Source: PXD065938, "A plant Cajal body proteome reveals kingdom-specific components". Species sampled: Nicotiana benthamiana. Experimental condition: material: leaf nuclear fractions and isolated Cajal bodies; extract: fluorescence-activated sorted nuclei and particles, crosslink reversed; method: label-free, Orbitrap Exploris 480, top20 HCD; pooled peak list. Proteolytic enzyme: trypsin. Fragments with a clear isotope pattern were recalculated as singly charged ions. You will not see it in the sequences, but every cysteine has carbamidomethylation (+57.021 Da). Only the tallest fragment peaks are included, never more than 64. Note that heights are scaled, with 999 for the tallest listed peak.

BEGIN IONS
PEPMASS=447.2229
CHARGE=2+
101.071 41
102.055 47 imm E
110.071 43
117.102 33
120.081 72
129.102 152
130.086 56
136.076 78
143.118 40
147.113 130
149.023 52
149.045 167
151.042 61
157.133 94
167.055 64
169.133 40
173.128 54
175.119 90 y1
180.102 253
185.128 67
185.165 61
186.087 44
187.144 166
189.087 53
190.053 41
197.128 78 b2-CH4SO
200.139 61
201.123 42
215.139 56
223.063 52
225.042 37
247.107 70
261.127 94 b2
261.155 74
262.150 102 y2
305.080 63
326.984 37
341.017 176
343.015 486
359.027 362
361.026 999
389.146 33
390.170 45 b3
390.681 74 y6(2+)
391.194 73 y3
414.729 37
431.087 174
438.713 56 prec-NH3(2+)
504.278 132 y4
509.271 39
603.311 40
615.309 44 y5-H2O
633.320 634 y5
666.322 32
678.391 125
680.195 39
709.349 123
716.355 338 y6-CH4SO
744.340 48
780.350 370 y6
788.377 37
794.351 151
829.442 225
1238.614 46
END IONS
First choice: IM(+15.99)EIESR 99%
PTMs: oxidation on M2
Monoisotopic mass: 892.4324 Da
Precursor error: -1.3 ppm
Cleavages seen: 6 of 6
Observed mass: 892.431 Da